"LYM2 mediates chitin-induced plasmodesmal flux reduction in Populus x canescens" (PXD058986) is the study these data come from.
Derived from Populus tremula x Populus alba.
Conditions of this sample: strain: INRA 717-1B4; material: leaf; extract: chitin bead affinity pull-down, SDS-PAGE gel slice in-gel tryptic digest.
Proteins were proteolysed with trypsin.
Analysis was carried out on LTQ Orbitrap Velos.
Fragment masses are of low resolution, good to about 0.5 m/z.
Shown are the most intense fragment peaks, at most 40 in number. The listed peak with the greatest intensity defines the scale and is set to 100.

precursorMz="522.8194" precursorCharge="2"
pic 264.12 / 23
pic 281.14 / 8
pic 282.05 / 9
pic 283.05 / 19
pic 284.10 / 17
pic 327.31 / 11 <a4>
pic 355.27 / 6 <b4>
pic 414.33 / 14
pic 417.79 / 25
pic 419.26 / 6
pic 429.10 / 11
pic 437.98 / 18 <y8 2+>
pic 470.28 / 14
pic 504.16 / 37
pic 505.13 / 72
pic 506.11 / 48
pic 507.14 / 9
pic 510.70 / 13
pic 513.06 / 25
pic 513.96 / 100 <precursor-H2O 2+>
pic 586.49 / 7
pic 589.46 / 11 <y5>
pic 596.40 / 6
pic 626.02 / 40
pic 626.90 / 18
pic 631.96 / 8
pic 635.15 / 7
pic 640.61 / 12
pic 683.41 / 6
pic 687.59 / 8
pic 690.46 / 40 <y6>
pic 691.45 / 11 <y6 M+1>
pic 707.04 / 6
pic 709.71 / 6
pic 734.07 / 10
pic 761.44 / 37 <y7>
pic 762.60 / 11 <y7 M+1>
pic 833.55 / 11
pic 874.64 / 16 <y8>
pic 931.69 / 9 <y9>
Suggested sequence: LGLATSLLEK (99%)
Monoisotopic mass: 1043.6227 Da
Precursor error: +1.5 ppm
Bonds covered: 5 of 9
Order taken from the database: S6-K10